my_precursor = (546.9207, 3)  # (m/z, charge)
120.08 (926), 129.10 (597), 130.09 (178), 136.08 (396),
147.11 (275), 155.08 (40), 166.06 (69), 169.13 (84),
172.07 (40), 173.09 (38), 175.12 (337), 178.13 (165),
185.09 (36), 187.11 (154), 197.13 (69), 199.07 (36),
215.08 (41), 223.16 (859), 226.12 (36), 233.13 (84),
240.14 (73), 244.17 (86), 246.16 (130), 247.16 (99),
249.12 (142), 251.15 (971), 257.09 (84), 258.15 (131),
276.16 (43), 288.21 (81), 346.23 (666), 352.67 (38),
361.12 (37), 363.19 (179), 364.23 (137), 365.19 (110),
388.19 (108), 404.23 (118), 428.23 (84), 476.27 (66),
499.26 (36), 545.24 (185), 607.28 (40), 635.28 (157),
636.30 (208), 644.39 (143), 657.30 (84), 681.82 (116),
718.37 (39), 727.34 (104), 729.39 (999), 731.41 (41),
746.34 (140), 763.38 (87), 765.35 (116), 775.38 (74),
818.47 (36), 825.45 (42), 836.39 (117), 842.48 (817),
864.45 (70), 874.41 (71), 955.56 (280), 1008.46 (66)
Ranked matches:
1. FEDRSPAAEC[Carbamidomethyl]LSEK (prob. 99%)
Modifications: carbamidomethylation on C10
Formula: C68H107N19O26S
Precursor mass error: +2.9 ppm
Share of listed intensity explained: 30%
Bond coverage: 10 of 13
Neutral mass: 1637.740 Da
Residues the ladder does not order: D3-S5, P6-A7
Labelled peaks:
- imm(F), 120.08
- y1-H2O, 129.10
- y1-NH3, 130.09
- y1, 147.11
- y3-H2O 2+, 173.09
- internal PAA, 240.14
- a2, 249.12
- y2-H2O, 258.15
- y2, 276.16
- internal AEC[Carbamidomethyl], 361.12
- y3, 363.19
- y4, 476.27
- b5, 635.28
- y5, 636.30
- y12 2+, 681.82
- y13 2+, 746.34
- y6, 765.35
- y7, 836.39
- b8, 874.41

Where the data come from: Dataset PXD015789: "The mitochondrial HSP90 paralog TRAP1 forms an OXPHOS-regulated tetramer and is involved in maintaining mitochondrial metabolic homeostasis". Sample: Homo sapiens. Sample conditions: strain: HEK293T; material: mitochondrial lysate pull-down; treatment: bait: TRAP1 ΔStrap (hyperactive ATPase). Digestion was done with trypsin. The mass spectrometer used was Q Exactive, with HCD as the fragmentation method.